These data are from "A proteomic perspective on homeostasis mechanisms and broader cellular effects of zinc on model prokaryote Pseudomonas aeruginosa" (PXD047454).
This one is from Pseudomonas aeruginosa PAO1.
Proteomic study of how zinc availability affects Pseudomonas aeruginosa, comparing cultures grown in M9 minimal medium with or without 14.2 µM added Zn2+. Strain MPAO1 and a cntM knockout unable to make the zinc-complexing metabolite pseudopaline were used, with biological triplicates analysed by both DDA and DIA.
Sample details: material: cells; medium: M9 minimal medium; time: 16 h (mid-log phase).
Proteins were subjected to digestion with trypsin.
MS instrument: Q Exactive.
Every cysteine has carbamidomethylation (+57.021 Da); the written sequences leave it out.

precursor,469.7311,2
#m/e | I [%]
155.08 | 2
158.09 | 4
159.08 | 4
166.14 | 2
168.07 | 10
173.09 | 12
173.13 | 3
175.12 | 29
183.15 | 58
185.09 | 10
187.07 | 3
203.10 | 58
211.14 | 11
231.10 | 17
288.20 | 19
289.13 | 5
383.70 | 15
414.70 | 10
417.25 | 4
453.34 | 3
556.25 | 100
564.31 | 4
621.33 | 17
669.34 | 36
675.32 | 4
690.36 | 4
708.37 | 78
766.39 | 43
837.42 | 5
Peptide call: TESGFELR [99%]
Chemical formula: C40H63N11O15
Theoretical neutral mass: 937.4505 Da
Precursor error: -3.0 ppm
Matched intensity: 41%
Protein: Homoserine dehydrogenase (hom, P29365)
Location: 253-260
Organism: Pseudomonas aeruginosa
Precursor neutral mass: 937.448 Da
Residues whose order the peaks leave open: T1-E2
What each peak is: y1 = 175.12; y2 = 288.20; y3 = 417.25; y4 = 564.31; y5 = 621.33; y6 = 708.37; b2 = 231.10; y1-17 = 158.09; y6-18 = 690.36; a2 = 203.10